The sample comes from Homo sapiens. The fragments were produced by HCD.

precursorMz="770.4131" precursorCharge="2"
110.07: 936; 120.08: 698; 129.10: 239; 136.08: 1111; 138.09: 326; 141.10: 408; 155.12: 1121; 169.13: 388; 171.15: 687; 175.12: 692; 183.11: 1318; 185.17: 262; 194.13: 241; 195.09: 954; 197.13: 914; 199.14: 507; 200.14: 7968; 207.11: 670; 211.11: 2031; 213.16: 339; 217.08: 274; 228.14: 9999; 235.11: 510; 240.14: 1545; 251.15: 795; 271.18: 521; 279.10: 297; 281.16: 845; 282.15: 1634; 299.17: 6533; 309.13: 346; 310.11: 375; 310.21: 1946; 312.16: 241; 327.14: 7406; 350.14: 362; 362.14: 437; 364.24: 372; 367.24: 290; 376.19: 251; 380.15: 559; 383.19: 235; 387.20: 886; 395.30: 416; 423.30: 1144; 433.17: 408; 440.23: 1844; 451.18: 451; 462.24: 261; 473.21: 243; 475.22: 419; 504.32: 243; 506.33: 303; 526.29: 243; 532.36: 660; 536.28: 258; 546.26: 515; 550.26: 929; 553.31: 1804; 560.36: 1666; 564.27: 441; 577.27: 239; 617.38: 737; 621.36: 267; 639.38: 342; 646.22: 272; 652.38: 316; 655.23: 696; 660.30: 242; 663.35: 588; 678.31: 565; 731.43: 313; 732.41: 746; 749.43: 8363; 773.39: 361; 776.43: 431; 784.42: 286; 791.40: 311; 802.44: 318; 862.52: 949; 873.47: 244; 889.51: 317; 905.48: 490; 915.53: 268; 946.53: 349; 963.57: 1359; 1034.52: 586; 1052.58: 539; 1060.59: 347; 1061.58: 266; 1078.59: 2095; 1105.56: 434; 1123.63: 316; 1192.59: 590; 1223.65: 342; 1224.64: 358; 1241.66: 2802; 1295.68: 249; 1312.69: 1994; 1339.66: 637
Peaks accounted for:
327.14  y3 +HGN
440.23  y4 +I
553.31  y5 +L
652.38  y6 +V
749.43  y7 +P
862.52  y8 +L
963.57  y9 +T
1078.59  y10 +D
1241.66  y11 +Y
1312.69  y12 +A
228.14  b2 +NL
299.17  b3 +A
462.24  b4 +Y
577.27  b5 +D
678.31  b6 +T
791.40  b7 +L
309.13  y3-H2O
310.11  y3-NH3
732.41  y7-NH3
946.53  y9-NH3
1060.59  y10-H2O
1061.58  y10-NH3
1223.65  y11-H2O
1224.64  y11-NH3
1295.68  y12-NH3
211.11  b2-NH3
281.16  b3-H2O
282.15  b3-NH3
660.30  b6-H2O
773.39  b7-H2O
200.14  a2
271.18  a3
169.13  int(PV-CO)
185.17  int(VL-CO)
195.09  int(HG)
197.13  int(PV)
207.11  int(AY-CO)
213.16  int(VL)
217.08  int(DT)
235.11  int(AY)
251.15  int(IH)
279.10  int(YD)
310.21  int(LPV)
350.14  int(AYD)
362.14  int(YDT-H2O)
364.24  int(LIH)
380.15  int(YDT)
423.30  int(LPVL)
451.18  int(AYDT)
560.36  int(PVLIH)
617.38  int(PVLIHG)
110.07  immonium H
136.08  immonium Y
ID: NLAYDTLPVLIHGN 0.99
Chemical formula: C70H110N18O21
Calculated mass: 1538.8093 Da
Precursor error: +1.5 ppm
Bond coverage: 10 of 13
Protein match: Procollagen-lysine,2-oxoglutarate 5-dioxygenase 1 (PLOD1, Q02809)
Protein positions: 230-243
Organism: Homo sapiens
Observed mass: 1538.812 Da
Residues the ladder does not order: N1-L2, H12-N14